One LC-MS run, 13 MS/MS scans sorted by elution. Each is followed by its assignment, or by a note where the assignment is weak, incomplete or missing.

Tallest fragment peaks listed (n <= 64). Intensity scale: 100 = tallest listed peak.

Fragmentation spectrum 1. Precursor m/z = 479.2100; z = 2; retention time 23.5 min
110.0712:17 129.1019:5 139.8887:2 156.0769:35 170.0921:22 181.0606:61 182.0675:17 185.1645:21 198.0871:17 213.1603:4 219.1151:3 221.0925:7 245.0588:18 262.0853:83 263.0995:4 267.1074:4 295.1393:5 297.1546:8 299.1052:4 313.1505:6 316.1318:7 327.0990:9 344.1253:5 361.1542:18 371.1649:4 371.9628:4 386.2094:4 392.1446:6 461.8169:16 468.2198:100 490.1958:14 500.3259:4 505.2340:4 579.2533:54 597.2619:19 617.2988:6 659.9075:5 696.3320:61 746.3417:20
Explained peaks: 156.0769: y1 +H | 371.1649: y3 +SQ | 468.2198: y4 +P | 597.2619: y5 +E | 696.3320: y6 +V | 262.0853: b2 +NM(ox) | 361.1542: b3 +V | 490.1958: b4 +E | 267.1074: y2-NH3 | 579.2533: y5-H2O | 198.0871: b2-CH4SO | 245.0588: b2-NH3 | 297.1546: b3-CH4SO | 344.1253: b3-NH3 | 295.1393: PSQ-H2O internal | 313.1505: PSQ internal | 110.0712: imm. H
Leading candidate: NM(ox)VEPSQH, secure, 99%
Mods: oxidation on M2; Bond coverage: 5 of 7; Order taken from the database: N1-M2, S6-Q7

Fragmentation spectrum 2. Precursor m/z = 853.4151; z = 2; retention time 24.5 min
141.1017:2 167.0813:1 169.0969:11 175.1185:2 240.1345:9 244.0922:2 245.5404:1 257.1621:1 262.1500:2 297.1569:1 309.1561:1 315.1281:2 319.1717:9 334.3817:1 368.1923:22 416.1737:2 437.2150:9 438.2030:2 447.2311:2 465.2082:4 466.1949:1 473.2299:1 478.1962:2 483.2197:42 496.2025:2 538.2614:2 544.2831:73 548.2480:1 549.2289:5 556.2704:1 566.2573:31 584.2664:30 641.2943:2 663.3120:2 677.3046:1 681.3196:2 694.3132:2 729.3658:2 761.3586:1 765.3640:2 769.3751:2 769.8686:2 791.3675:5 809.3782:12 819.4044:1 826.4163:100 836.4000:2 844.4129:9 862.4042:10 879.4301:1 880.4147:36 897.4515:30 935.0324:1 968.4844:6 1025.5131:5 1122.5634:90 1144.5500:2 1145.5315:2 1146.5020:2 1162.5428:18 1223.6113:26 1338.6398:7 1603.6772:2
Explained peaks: 175.1185: y1 +R | 262.1500: y2 +S | 319.1717: y3 +G | 447.2311: y5 +GA | 544.2831: y6 +P | 729.3658: y8 +GQ | 826.4163: y9 +P | 897.4515: y10 +A | 968.4844: y11 +A | 1025.5131: y12 +G | 1122.5634: y13 +P | 1223.6113: y14 +T | 1338.6398: y15 +D | 769.3751: y17++ +AQ | 169.0969: b2 +PA | 240.1345: b3 +A | 368.1923: b4 +Q | 483.2197: b5 +D | 584.2664: b6 +T | 681.3196: b7 +P | 809.3782: b9 +GA | 880.4147: b10 +A | 1162.5428: b13 +PGQ | 465.2082: b5-H2O | 466.1949: b5-NH3 | 566.2573: b6-H2O | 663.3120: b7-H2O | 791.3675: b9-H2O | 862.4042: b10-H2O | 141.1017: a2 | 556.2704: a6 | 844.4129: prec-H2O++ | 244.0922: QD internal | 297.1569: PGAA internal | 315.1281: AQD internal | 416.1737: AQDT internal | 437.2150: PGQPG internal
Leading candidate: PAAQDTPGAAPGQPGAGSR, secure, 99%
Mods: none; Bond coverage: 15 of 18; Order taken from the database: P1-A2, G12-Q13, G15-A16

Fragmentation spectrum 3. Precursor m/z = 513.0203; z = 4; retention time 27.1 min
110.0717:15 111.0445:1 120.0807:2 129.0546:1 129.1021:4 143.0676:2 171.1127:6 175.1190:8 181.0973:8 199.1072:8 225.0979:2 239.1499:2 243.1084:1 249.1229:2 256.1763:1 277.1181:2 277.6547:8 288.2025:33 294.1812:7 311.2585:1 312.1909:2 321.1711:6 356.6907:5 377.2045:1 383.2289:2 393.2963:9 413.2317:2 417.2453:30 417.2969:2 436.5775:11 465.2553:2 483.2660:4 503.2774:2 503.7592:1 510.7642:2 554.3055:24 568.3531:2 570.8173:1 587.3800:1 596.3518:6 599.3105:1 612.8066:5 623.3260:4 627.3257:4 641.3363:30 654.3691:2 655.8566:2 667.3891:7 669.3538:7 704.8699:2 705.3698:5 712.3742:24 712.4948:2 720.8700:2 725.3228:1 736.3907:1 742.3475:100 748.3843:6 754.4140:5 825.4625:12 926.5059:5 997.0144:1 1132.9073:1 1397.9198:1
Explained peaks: 175.1190: y1 +R | 288.2025: y2 +L | 417.2453: y3 +E | 554.3055: y4 +H | 277.6547: y4++ | 641.3363: y5 +S | 321.1711: y5++ | 712.3742: y6 +A | 356.6907: y6++ | 825.4625: y7 +I | 413.2317: y7++ | 926.5059: y8 +T | 654.3691: y11++ +QRP | 436.5775: y11+++ | 256.1763: b2 +VR | 627.3257: b5 +NQE | 742.3475: b6 +D | 612.8066: b10++ | 669.3538: b11++ +I | 704.8699: b12++ +A | 748.3843: b13++ +S | 623.3260: y5-H2O | 503.2774: y9-H2O++ | 239.1499: b2-NH3 | 120.0807: b2-NH3++ | 725.3228: b6-NH3 | 171.1127: PT-CO internal | 181.0973: PT-H2O internal | 199.1072: PT internal | 225.0979: SH internal | 243.1084: NQ internal | 294.1812: PTI-H2O internal | 312.1909: PTI internal | 383.2289: PTIA internal | 483.2660: QRPT internal | 110.0717: imm. H
Leading candidate: VRNQEDQRPTIASHELR, secure, 99%
Mods: none; Bond coverage: 11 of 16; Order taken from the database: V1-R2, N3-E5, Q7-P9

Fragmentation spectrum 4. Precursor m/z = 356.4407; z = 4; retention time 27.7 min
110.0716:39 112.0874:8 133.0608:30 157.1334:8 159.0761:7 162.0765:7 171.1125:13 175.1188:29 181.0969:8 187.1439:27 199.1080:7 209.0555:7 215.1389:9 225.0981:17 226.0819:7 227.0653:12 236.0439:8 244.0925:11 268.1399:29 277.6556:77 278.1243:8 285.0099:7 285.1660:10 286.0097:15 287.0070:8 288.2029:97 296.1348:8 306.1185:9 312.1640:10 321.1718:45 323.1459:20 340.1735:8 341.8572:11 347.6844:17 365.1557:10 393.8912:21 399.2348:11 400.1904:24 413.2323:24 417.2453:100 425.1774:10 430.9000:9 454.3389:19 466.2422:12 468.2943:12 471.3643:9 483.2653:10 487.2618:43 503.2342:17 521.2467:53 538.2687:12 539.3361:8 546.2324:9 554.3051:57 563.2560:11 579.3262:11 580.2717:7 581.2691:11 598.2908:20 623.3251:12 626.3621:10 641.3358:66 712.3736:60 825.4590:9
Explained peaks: 175.1188: y1 +R | 288.2029: y2 +L | 417.2453: y3 +E | 554.3051: y4 +H | 277.6556: y4++ | 641.3358: y5 +S | 321.1718: y5++ | 712.3736: y6 +A | 825.4590: y7 +I | 413.2323: y7++ | 341.8572: y9+++ +PT | 393.8912: y10+++ +R | 244.0925: b2 +DQ | 400.1904: b3 +R | 598.2908: b5 +PT | 399.2348: y3-H2O | 623.3251: y5-H2O | 312.1640: y5-H2O++ | 226.0819: b2-H2O | 227.0653: b2-NH3 | 581.2691: b5-NH3 | 159.0761: AS internal | 171.1125: PT-CO internal | 181.0969: PT-H2O internal | 187.1439: TI-CO internal | 199.1080: PT internal | 215.1389: TI internal | 225.0981: SH internal | 278.1243: ASH-H2O internal | 285.1660: QR internal | 296.1348: ASH internal | 425.1774: ASHE internal | 468.2943: RPTI internal | 483.2653: QRPT internal | 110.0716: imm. H | 112.0874: imm. R-NH3
Leading candidate: DQRPTIASHELR, secure, 99%
Mods: none; Bond coverage: 9 of 11; Order taken from the database: D1-Q2, P4-T5

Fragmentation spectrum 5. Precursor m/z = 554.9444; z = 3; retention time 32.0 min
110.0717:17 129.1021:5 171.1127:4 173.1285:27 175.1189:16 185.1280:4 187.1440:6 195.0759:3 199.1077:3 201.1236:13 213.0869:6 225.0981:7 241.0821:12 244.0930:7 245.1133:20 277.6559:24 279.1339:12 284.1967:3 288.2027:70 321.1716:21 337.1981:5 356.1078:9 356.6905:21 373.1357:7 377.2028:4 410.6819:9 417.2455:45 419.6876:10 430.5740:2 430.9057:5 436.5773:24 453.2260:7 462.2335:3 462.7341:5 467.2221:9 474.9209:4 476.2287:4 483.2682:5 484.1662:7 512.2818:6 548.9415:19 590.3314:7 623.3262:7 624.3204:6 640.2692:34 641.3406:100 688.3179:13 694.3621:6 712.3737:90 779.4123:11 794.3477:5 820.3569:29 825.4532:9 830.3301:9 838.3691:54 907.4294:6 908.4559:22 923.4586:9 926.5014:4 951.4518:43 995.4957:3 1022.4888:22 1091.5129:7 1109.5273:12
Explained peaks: 175.1189: y1 +R | 288.2027: y2 +L | 417.2455: y3 +E | 277.6559: y4++ +H | 641.3406: y5 +S | 321.1716: y5++ | 712.3737: y6 +A | 356.6905: y6++ | 825.4532: y7 +I | 926.5014: y8 +T | 512.2818: y9++ +P | 590.3314: y10++ +R | 436.5773: y11+++ +Q | 474.9209: y12+++ +D | 241.0821: b2 +(pyro)-QE | 356.1078: b3 +D | 484.1662: b4 +Q | 640.2692: b5 +R | 838.3691: b7 +PT | 419.6876: b7++ | 951.4518: b8 +I | 476.2287: b8++ | 1022.4888: b9 +A | 1109.5273: b10 +S | 688.3179: b12++ +HE | 623.3262: y5-H2O | 694.3621: y6-H2O | 820.3569: b7-H2O | 410.6819: b7-H2O++ | 467.2221: b8-H2O++ | 1091.5129: b10-H2O | 213.0869: a2 | 923.4586: a8 | 548.9415: prec-H2O+++ | 171.1127: PT-CO internal | 185.1280: IA internal | 199.1077: PT internal | 225.0981: SH internal | 244.0930: DQ internal | 373.1357: EDQ internal | 483.2682: QRPT internal | 110.0717: imm. H
Leading candidate: (pyro)-QEDQRPTIASHELR, secure, 99%
Mods: cyclisation to pyroglutamate on the N-terminus; Bond coverage: 12 of 13; Order taken from the database: Q1-E2

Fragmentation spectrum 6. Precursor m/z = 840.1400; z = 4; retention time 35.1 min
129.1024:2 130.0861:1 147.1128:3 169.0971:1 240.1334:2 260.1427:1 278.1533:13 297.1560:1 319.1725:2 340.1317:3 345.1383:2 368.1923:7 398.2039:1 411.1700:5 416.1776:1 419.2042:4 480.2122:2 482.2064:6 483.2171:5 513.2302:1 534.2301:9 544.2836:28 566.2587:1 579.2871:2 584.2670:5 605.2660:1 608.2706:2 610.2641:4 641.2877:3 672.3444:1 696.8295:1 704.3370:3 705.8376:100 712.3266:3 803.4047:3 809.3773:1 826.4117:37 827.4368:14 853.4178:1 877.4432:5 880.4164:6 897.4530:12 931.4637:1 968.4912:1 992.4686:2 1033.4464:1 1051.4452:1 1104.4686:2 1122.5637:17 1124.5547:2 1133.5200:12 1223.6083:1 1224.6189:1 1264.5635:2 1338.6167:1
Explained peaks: 319.1725: y3 +GSR | 544.2836: y6 +PGA | 672.3444: y7 +Q | 826.4117: y9 +PG | 897.4530: y10 +A | 968.4912: y11 +A | 1122.5637: y13 +PG | 1223.6083: y14 +T | 1338.6167: y15 +D | 853.4178: y19++ | 411.1700: b7++ | 696.8295: b11++ | 712.3266: y8-NH3 | 809.3773: y9-NH3 | 880.4164: y10-NH3 | 610.2641: b10-NH3++ | 240.1334: PAA internal | 297.1560: PGAA internal | 345.1383: QDT internal | 368.1923: PAAQ internal | 416.1776: AQDT internal | 483.2171: PAAQD internal | 584.2670: PAAQDT internal | 1224.6189: y14 iso1
Leading candidate: MGSERMEMRKRQMPAAQDTPGAAPGQPGAGSR isolated at M+1, uncertain, 45%; alternatively MGSERMEMRKRQ(deam)MPAAQDTPGAAPGQPGAGSR, outside chance, 35%; alternatively MGSERMEMRKRQMPAAQ(deam)DTPGAAPGQPGAGSR, outside chance, 5%

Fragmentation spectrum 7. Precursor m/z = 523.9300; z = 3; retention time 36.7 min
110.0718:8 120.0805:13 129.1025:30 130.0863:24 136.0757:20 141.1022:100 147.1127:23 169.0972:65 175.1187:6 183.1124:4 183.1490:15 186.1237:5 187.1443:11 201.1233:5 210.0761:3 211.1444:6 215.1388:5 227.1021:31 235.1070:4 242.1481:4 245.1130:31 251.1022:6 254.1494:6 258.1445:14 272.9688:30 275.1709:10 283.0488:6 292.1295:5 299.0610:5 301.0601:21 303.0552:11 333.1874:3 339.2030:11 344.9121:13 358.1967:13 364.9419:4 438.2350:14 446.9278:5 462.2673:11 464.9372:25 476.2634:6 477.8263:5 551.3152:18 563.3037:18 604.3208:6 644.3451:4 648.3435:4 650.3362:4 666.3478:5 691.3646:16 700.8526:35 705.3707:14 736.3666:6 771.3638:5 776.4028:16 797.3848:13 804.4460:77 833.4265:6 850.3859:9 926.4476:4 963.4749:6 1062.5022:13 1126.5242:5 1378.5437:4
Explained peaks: 147.1127: y1 +K | 275.1709: y2 +Q | 438.2350: y3 +Y | 551.3152: y4 +I | 666.3478: y5 +D | 797.3848: y6 +M | 1062.5022: y8 +HQ | 700.8526: y11++ +PLQ | 736.3666: y12++ +A | 169.0972: b2 +PA | 644.3451: b6 | 129.1025: y1-H2O | 130.0863: y1-NH3 | 258.1445: y2-NH3 | 141.1022: a2 | 183.1490: PL-CO internal | 211.1444: PL internal | 242.1481: LQ internal | 292.1295: YQ internal | 339.2030: PLQ internal | 476.2634: PLQH internal | 604.3208: PLQHQ internal | 110.0718: imm. H | 136.0757: imm. Y
Leading candidate: PAPLQHQMDIYQK isolated at M+1, probable, 90%
Mods: none; Bond coverage: 10 of 12; Order taken from the database: P3-Q5

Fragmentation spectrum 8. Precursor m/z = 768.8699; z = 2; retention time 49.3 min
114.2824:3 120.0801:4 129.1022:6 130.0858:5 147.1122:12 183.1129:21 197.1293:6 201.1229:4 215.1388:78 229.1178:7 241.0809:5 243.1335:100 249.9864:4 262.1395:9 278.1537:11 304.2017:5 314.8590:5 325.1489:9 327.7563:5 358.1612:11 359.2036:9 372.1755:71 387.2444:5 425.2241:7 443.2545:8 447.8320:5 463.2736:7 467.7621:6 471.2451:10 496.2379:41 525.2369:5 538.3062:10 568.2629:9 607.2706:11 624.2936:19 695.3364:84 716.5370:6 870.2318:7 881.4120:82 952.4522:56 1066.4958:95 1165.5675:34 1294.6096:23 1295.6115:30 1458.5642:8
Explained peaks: 147.1122: y1 +K | 262.1395: y2 +D | 496.2379: y4 +SF | 624.2936: y5 +Q | 695.3364: y6 +A | 881.4120: y7 +W | 952.4522: y8 +A | 1066.4958: y9 +N | 1165.5675: y10 +V | 1294.6096: y11 +E | 243.1335: b2 +LE | 372.1755: b3 +E | 471.2451: b4 +V | 129.1022: y1-H2O | 130.0858: y1-NH3 | 607.2706: y5-NH3 | 525.2369: y9-NH3++ | 568.2629: b5-NH3 | 215.1388: a2 | 201.1229: EV-CO internal | 229.1178: EV internal | 358.1612: EEV internal | 120.0801: imm. F | 1295.6115: y11 iso1
Leading candidate: LEEVNAWAQSFDK, secure, 99%
Mods: none; Bond coverage: 10 of 12; Order taken from the database: L1-E2, S10-F11

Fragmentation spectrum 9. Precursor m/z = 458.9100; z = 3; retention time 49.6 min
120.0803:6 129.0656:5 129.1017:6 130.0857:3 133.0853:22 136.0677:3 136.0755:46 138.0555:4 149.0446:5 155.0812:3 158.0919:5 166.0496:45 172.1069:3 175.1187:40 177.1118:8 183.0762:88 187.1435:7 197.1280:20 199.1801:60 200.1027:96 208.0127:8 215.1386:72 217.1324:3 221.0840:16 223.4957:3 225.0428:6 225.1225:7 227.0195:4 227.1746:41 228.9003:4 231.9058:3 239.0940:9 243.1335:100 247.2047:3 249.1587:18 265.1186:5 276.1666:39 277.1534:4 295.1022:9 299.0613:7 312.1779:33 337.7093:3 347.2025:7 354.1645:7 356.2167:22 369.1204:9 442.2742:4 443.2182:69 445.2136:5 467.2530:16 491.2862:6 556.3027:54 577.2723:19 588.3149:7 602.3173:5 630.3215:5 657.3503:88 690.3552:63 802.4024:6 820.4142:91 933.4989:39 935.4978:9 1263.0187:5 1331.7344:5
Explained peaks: 175.1187: y1 +R | 312.1779: y2 +H | 443.2182: y3 +M | 556.3027: y4 +L | 657.3503: y5 +T | 820.4142: y6 +Y | 933.4989: y7 +I | 467.2530: y7++ | 588.3149: y9++ +LQ(deam) | 200.1027: b2 +AQ | 158.0919: y1-NH3 | 183.0762: b2-NH3 | 802.4024: b7-NH3 | 172.1069: a2 | 187.1435: TL-CO internal | 197.1280: TL-H2O internal | 215.1386: TL internal | 243.1335: LQ(deam) internal | 249.1587: IY-CO internal | 265.1186: YT internal | 277.1534: IY internal | 356.2167: LQ(deam)I internal | 491.2862: IYTL internal | 136.0755: imm. Y
Leading candidate: AQLQ(deam)IYTLMHR, secure, 99%
Mods: deamidation on Q4; Bond coverage: 8 of 10; Order taken from the database: A1-Q2, L3-Q4

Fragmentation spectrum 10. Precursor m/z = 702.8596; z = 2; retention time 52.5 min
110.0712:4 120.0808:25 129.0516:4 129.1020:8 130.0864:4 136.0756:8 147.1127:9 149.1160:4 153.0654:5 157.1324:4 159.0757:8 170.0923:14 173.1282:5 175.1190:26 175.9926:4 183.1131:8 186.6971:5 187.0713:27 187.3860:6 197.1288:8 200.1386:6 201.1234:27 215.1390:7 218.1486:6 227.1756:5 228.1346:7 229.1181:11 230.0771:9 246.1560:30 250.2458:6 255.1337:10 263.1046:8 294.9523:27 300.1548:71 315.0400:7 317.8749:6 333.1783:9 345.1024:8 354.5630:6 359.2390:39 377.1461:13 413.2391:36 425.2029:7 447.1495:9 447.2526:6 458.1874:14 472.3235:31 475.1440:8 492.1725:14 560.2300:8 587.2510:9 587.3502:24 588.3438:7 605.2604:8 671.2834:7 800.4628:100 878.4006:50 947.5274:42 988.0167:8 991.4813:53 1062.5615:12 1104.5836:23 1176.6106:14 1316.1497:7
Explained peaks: 175.1190: y1 +R | 246.1560: y2 +A | 359.2390: y3 +I | 472.3235: y4 +I | 587.3502: y5 +D | 800.4628: y7 +VN | 947.5274: y8 +F | 1062.5615: y9 +D | 1176.6106: y10 +N | 229.1181: b2 +ID | 458.1874: b4 +ND | 605.2604: b5 +F | 587.2510: b5-H2O | 201.1234: a2 | 227.1756: II internal | 230.0771: DN internal | 263.1046: DF internal | 345.1024: DND internal | 377.1461: NDF internal | 413.2391: DIIA internal | 492.1725: DNDF internal | 120.0808: imm. F
Leading candidate: IDNDFVNDIIAR, secure, 99%
Mods: none; Bond coverage: 9 of 11; Order taken from the database: I1-D2, V6-N7

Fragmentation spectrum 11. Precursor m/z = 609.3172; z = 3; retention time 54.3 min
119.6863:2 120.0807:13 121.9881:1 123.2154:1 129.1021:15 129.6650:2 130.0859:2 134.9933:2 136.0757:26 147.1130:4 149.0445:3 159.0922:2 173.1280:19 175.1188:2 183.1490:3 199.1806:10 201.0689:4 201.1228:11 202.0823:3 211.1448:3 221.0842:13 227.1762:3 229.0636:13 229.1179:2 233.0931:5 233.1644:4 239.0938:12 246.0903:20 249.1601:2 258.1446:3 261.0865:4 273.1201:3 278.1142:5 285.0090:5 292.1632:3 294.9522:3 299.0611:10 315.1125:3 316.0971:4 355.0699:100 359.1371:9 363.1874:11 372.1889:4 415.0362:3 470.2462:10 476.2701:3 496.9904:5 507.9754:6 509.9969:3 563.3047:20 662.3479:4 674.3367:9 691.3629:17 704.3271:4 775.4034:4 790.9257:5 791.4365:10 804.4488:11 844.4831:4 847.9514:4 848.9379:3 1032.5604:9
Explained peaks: 147.1130: y1 +K | 363.1874: y3 +SE | 476.2701: y4 +L | 563.3047: y5 +S | 691.3629: y6 +Q | 804.4488: y7 +L | 1032.5604: y9 +DL | 790.9257: y14++ | 847.9514: y15++ +N | 246.0903: b2 +MN | 129.1021: y1-H2O | 130.0859: y1-NH3 | 258.1446: y2-H2O | 674.3367: y6-NH3 | 229.0636: b2-NH3 | 315.1125: b3-H2O | 316.0971: b3-NH3 | 273.1201: NSA internal | 372.1889: NSAV internal | 136.0757: imm. Y
Leading candidate: MNSAVYKDLLQSLSEK, secure, 99%
Mods: none; Bond coverage: 9 of 15; Order taken from the database: S3-K7, D8-L9, S14-E15

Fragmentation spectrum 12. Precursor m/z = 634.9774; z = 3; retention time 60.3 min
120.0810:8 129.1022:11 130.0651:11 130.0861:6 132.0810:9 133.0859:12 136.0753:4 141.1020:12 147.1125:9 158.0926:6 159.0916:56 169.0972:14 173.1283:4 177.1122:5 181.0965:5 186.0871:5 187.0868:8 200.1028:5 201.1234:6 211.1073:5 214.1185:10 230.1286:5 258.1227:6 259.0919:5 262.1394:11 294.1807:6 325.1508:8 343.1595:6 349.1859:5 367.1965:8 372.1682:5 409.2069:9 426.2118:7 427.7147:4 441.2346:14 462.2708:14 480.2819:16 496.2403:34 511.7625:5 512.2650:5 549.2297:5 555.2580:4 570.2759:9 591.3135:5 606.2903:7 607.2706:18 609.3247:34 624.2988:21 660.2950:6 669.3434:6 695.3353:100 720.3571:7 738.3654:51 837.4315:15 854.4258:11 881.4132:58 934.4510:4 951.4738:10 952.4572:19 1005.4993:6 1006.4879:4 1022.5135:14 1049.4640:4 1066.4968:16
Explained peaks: 147.1125: y1 +K | 262.1394: y2 +D | 409.2069: y3 +F | 496.2403: y4 +S | 624.2988: y5 +Q | 695.3353: y6 +A | 881.4132: y7 +W | 952.4572: y8 +A | 1066.4968: y9 +N | 169.0972: b2 +PA | 367.1965: b4 +PT | 480.2819: b5 +L | 609.3247: b6 +E | 738.3654: b7 +E | 837.4315: b8 +V | 951.4738: b9 +N | 1022.5135: b10 +A | 129.1022: y1-H2O | 130.0861: y1-NH3 | 606.2903: y5-H2O | 607.2706: y5-NH3 | 1049.4640: y9-NH3 | 349.1859: b4-H2O | 462.2708: b5-H2O | 591.3135: b6-H2O | 720.3571: b7-H2O | 934.4510: b9-NH3 | 141.1020: a2 | 158.0926: NA-CO internal | 186.0871: NA internal | 200.1028: AQ internal | 214.1185: VN internal | 230.1286: AW-CO internal | 258.1227: AW internal | 259.0919: EE internal | 325.1508: EVN-H2O internal | 343.1595: EVN internal | 372.1682: NAW internal | 441.2346: PTLE internal | 570.2759: PTLEE internal | 669.3434: PTLEEV internal | 120.0810: imm. F | 159.0916: imm. W
Leading candidate: PAPTLEEVNAWAQSFDK, secure, 99%
Mods: none; Bond coverage: 14 of 16; Order taken from the database: P1-A2, P3-T4

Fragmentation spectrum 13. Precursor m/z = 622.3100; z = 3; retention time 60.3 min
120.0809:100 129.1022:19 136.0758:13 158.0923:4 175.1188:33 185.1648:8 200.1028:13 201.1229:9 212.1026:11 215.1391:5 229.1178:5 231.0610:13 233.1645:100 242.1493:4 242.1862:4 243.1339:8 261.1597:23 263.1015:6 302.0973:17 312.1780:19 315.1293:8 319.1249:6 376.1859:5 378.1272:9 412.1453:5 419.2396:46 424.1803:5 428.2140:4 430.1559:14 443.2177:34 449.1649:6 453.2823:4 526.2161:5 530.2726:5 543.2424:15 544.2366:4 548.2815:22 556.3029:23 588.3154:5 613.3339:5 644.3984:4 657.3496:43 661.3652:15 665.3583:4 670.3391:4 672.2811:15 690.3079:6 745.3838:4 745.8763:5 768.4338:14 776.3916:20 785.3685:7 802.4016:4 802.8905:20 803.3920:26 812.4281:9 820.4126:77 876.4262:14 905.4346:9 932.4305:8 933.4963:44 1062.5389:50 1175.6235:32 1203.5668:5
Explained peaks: 175.1188: y1 +R | 312.1780: y2 +H | 443.2177: y3 +M | 556.3029: y4 +L | 657.3496: y5 +T | 820.4126: y6 +Y | 933.4963: y7 +I | 1062.5389: y8 +Q(deam) | 1175.6235: y9 +L | 588.3154: y9++ | 745.3838: y12++ +DAQ | 802.8905: y13++ +D | 876.4262: y14++ +F | 261.1597: b2 +IF | 376.1859: b3 +D | 690.3079: b6 +DAQ | 803.3920: b7 +L | 932.4305: b8 +Q(deam) | 158.0923: y1-NH3 | 802.4016: y6-H2O | 544.2366: b5-H2O | 233.1645: a2 | 200.1028: AQ internal | 215.1391: TL internal | 231.0610: DD internal | 242.1493: QL internal | 243.1339: LQ(deam) internal | 263.1015: FD internal | 302.0973: DDA internal | 315.1293: DAQ internal | 378.1272: FDD internal | 428.2140: DAQL internal | 430.1559: DDAQ internal | 449.1649: FDDA internal | 120.0809: imm. F | 136.0758: imm. Y
Leading candidate: IFDDAQLQ(deam)IYTLMHR, secure, 99%
Mods: deamidation on Q8; Bond coverage: 12 of 14; Order taken from the database: D4-Q6

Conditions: The sample material stems from Homo sapiens. The fragmentation method was HCD.